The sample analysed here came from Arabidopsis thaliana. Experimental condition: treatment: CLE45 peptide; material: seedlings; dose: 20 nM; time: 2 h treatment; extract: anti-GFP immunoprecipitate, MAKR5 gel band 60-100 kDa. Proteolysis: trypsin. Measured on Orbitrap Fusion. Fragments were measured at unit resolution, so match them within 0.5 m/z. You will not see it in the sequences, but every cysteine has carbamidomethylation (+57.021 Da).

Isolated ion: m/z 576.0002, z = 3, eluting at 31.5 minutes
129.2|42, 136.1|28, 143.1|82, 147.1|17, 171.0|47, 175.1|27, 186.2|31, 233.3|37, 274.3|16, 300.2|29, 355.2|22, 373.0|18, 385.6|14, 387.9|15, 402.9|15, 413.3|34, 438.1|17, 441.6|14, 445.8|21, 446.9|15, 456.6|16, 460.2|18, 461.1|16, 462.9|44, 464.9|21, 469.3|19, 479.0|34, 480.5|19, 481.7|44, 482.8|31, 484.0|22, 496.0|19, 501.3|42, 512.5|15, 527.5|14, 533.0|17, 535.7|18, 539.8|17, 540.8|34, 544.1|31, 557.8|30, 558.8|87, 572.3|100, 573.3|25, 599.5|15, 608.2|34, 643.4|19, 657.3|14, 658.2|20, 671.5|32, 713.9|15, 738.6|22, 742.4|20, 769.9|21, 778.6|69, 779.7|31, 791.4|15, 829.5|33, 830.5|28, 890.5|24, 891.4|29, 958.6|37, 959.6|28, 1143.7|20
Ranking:
#1 AVELVAGKESAVAQVVR (prob. 99%)
Chemical formula: C75H132N22O24; Share of listed intensity explained: 41%; Bonds covered: 13 of 16; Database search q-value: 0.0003; Measured neutral mass: 1724.979 Da
Matched peaks: 143.1 a2, 171.0 b2, 175.1 y1, 274.3 y2, 300.2 b3, 355.2 y3-H2O, 413.3 b4, 501.3 y4, 544.1 y10^2+, 572.3 y5 or y11^2+, 608.2 y12^2+, 657.3 y13^2+, 671.5 y6, 713.9 y14^2+, 742.4 y7, 778.6 y15^2+, 829.5 y8, 958.6 y9, 959.6 y9 iso1, 1143.7 y11